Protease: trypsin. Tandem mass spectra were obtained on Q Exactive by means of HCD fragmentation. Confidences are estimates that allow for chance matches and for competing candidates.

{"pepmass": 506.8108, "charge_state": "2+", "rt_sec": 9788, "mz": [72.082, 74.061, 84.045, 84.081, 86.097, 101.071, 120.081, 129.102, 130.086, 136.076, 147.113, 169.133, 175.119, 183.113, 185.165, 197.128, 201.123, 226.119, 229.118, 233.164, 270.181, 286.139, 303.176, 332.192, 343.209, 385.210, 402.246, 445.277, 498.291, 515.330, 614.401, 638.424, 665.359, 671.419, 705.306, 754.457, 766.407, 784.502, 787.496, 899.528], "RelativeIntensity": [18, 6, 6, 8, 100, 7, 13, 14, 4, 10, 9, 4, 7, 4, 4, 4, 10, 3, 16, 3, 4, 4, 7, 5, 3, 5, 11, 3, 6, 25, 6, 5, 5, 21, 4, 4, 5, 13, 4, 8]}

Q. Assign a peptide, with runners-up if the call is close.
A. IDLGVLVAGR (prob. 99%)

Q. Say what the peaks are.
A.
72.082 imm. V
86.097 imm. L/I
175.119 y1+
201.123 a2+
229.118 b2+
270.181 int(LGV)
286.139 int(DLG)
303.176 y3+
385.210 int(DLGV)
402.246 y4+
498.291 b5+
515.330 y5+
614.401 y6+
671.419 y7+
784.502 y8+
899.528 y9+

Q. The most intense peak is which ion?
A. The ion at m/z 86.097 is imm. L/I, corresponding to the immonium ion of leucine or isoleucine.